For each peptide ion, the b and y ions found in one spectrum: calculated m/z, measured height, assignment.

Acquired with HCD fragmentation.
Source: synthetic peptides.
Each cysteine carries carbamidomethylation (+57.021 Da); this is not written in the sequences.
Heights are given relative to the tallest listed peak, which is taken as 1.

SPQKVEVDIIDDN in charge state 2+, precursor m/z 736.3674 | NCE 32
- 133.06 = 1.00 "y1"
- 185.09 = 0.10 "b2"
- 248.09 = 0.67 "y2"
- 313.15 = 0.07 "b3"
- 363.11 = 0.44 "y3"
- 384.72 = 0.02 "b7^2"
- 441.25 = 0.26 "b4"
- 442.23 = 0.52 "b8^2"
- 476.20 = 0.22 "y4"
- 498.77 = 0.18 "b9^2"
- 540.31 = 0.40 "b5"
- 555.31 = 0.01 "b10^2"
- 589.28 = 0.03 "y5"
- 612.83 = 0.04 "b11^2"
- 669.36 = 0.37 "b6"
- 768.43 = 0.40 "b7"
- 803.38 = 0.01 "y7"
- 883.45 = 0.86 "b8"
- 996.54 = 0.85 "b9"
- 1109.62 = 0.20 "b10"
- 1159.58 = 0.02 "y10"
- 1224.65 = 0.10 "b11"
- 1339.67 = 0.04 "b12"

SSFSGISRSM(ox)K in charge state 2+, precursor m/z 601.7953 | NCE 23
- 147.11 = 0.07 "y1"
- 175.07 = 0.09 "b2"
- 322.14 = 0.08 "b3"
- 409.17 = 0.13 "b4"
- 441.23 = 0.24 "y8^2"
- 466.19 = 0.09 "b5"
- 514.76 = 1.00 "y9^2"
- 558.28 = 0.29 "y10^2"
- 579.28 = 0.12 "b6"
- 624.31 = 0.54 "y5"
- 737.40 = 0.10 "y6"
- 794.42 = 0.57 "y7"
- 881.45 = 0.60 "y8"
- 1056.48 = 0.22 "b10"

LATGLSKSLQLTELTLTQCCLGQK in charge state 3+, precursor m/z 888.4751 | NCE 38
- 147.11 = 0.54 "y1"
- 185.13 = 1.00 "b2"
- 275.17 = 0.15 "y2"
- 286.18 = 0.17 "b3"
- 332.19 = 0.77 "y3"
- 343.20 = 0.25 "b4"
- 445.28 = 0.36 "y4"
- 456.28 = 0.13 "b5"
- 500.30 = 0.15 "b10^2"
- 605.31 = 0.43 "y5"
- 671.41 = 0.13 "b7"
- 758.44 = 0.26 "b8"
- 765.34 = 0.74 "y6"
- 871.52 = 0.12 "b9"
- 893.40 = 0.23 "y7"
- 994.44 = 0.85 "y8"
- 999.58 = 0.39 "b10"
- 1107.53 = 0.34 "y9"
- 1208.58 = 0.41 "y10"
- 1342.76 = 0.14 "b13"

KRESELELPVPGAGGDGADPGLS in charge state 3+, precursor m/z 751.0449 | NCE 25
- 106.05 = 0.06 "y1"
- 219.13 = 0.12 "y2"
- 373.21 = 0.46 "y4"
- 436.73 = 0.04 "b7^2"
- 488.24 = 0.03 "y5"
- 493.27 = 0.15 "b8^2"
- 541.80 = 0.12 "b9^2"
- 591.33 = 0.51 "b10^2"
- 616.29 = 0.03 "y7"
- 668.37 = 0.03 "b12^2"
- 703.89 = 0.04 "b13^2"
- 760.91 = 0.03 "b15^2"
- 818.42 = 0.04 "b16^2"
- 872.45 = 0.04 "b7"
- 882.45 = 0.14 "b18^2"
- 939.96 = 1.00 "b19^2"
- 985.53 = 0.12 "b8"
- 988.49 = 0.03 "b20^2"
- 1017.00 = 0.94 "b21^2"
- 1070.47 = 0.15 "y13"
- 1073.54 = 0.08 "b22^2"
- 1181.65 = 0.11 "b10"

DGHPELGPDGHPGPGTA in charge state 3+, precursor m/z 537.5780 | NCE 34
- 173.06 = 0.04 "b2"
- 191.10 = 0.24 "y2"
- 310.11 = 1.00 "b3"
- 345.18 = 0.04 "y4"
- 407.17 = 0.16 "b4"
- 453.21 = 0.14 "y10^2"
- 499.25 = 0.25 "y6"
- 536.21 = 0.41 "b5"
- 556.74 = 0.13 "b11^2"
- 633.78 = 0.16 "b13^2"
- 649.29 = 0.22 "b6"
- 706.32 = 0.29 "b7"
- 710.82 = 0.24 "b15^2"
- 803.37 = 0.17 "b8"
- 808.36 = 0.07 "y9"
- 975.42 = 0.10 "b10"

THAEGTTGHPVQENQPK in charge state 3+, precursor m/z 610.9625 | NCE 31
- 147.11 = 0.03 "y1"
- 239.11 = 0.71 "b2"
- 244.17 = 0.28 "y2"
- 310.15 = 0.16 "b3"
- 439.19 = 0.05 "b4"
- 446.70 = 0.17 "b9^2"
- 470.25 = 0.44 "y8^2"
- 486.27 = 0.05 "y4"
- 495.23 = 0.02 "b10^2"
- 496.22 = 0.02 "b5"
- 538.78 = 0.04 "y9^2"
- 544.76 = 0.05 "b11^2"
- 608.79 = 0.02 "b12^2"
- 615.31 = 0.06 "y5"
- 617.81 = 0.03 "y11^2"
- 668.34 = 0.02 "y12^2"
- 673.31 = 0.03 "b13^2"
- 696.85 = 0.18 "y13^2"
- 730.33 = 0.07 "b14^2"
- 743.37 = 0.16 "y6"
- 755.33 = 0.12 "b8"
- 761.37 = 0.21 "y14^2"
- 794.36 = 0.07 "b15^2"
- 796.89 = 1.00 "y15^2"
- 842.44 = 0.05 "y7"
- 865.42 = 0.03 "y16^2"
- 892.39 = 0.12 "b9"
- 939.49 = 0.48 "y8"
- 1133.57 = 0.02 "y10"

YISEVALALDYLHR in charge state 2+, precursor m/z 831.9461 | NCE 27
- 175.12 = 0.16 "y1"
- 277.15 = 0.34 "b2"
- 312.18 = 0.18 "y2"
- 364.19 = 0.12 "b3"
- 425.26 = 0.10 "y3"
- 493.23 = 0.26 "b4"
- 500.78 = 0.02 "y8^2"
- 536.30 = 0.05 "y9^2"
- 585.84 = 0.07 "y10^2"
- 588.33 = 0.29 "y4"
- 592.30 = 0.19 "b5"
- 650.36 = 0.06 "y11^2"
- 663.33 = 0.24 "b6"
- 693.87 = 0.58 "y12^2"
- 703.35 = 0.40 "y5"
- 750.41 = 0.06 "y13^2"
- 776.42 = 0.13 "b7"
- 816.44 = 0.62 "y6"
- 847.46 = 0.11 "b8"
- 887.47 = 0.94 "y7"
- 960.54 = 0.03 "b9"
- 1000.56 = 0.64 "y8"
- 1071.59 = 1.00 "y9"
- 1075.57 = 0.04 "b10"
- 1170.66 = 0.27 "y10"
- 1238.63 = 0.02 "b11"
- 1299.71 = 0.08 "y11"
- 1351.71 = 0.01 "b12"
- 1386.74 = 0.44 "y12"
- 1488.77 = 0.03 "b13"
- 1499.82 = 0.01 "y13"

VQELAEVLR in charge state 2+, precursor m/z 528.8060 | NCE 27
- 175.12 = 0.03 "y1"
- 228.13 = 0.43 "b2"
- 288.20 = 0.04 "y2"
- 294.18 = 0.01 "y5^2"
- 350.72 = 0.01 "y6^2"
- 357.18 = 0.16 "b3"
- 387.27 = 0.06 "y3"
- 470.26 = 0.24 "b4"
- 479.27 = 0.09 "y8^2"
- 516.31 = 0.11 "y4"
- 541.30 = 0.01 "b5"
- 587.35 = 0.27 "y5"
- 670.34 = 0.01 "b6"
- 700.44 = 0.29 "y6"
- 769.41 = 0.01 "b7"
- 829.48 = 1.00 "y7"
- 882.49 = 0.01 "b8"
- 957.54 = 0.04 "y8"

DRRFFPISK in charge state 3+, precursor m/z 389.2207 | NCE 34
- 147.11 = 0.44 "y1"
- 214.62 = 0.14 "b3^2"
- 222.64 = 0.04 "y4^2"
- 234.14 = 0.30 "y2"
- 272.14 = 0.01 "b2"
- 288.16 = 0.13 "b4^2"
- 296.18 = 0.01 "y5^2"
- 347.23 = 0.04 "y3"
- 361.69 = 1.00 "b5^2"
- 410.22 = 0.78 "b6^2"
- 428.24 = 0.04 "b3"
- 444.28 = 0.09 "y4"
- 466.76 = 0.34 "b7^2"
- 510.27 = 0.16 "b8^2"
- 575.30 = 0.02 "b4"
- 591.35 = 0.03 "y5"
- 722.37 = 0.03 "b5"
- 819.43 = 0.05 "b6"

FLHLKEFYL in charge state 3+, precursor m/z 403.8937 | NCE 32
- 132.10 = 0.87 "y1"
- 199.61 = 0.02 "b3^2"
- 261.16 = 0.11 "b2"
- 295.17 = 0.06 "y2"
- 384.72 = 0.08 "b6^2"
- 398.22 = 1.00 "b3"
- 458.26 = 0.04 "b7^2"
- 475.26 = 0.05 "y7^2"
- 511.30 = 0.23 "b4"
- 639.40 = 0.08 "b5"
- 699.37 = 0.03 "y5"
- 768.44 = 0.20 "b6"
- 915.51 = 0.06 "b7"

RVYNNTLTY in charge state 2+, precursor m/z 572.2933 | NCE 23
- 182.08 = 0.30 "y1"
- 256.18 = 0.01 "b2"
- 283.13 = 0.78 "y2"
- 324.17 = 0.01 "b5^2"
- 374.69 = 0.18 "b6^2"
- 396.21 = 0.03 "y3"
- 419.24 = 0.02 "b3"
- 431.23 = 0.11 "b7^2"
- 481.76 = 0.53 "b8^2"
- 497.26 = 0.01 "y4"
- 533.28 = 0.02 "b4"
- 647.33 = 0.06 "b5"
- 725.35 = 0.01 "y6"
- 748.37 = 0.30 "b6"
- 861.46 = 1.00 "b7"
- 888.41 = 0.01 "y7"
- 962.51 = 0.37 "b8"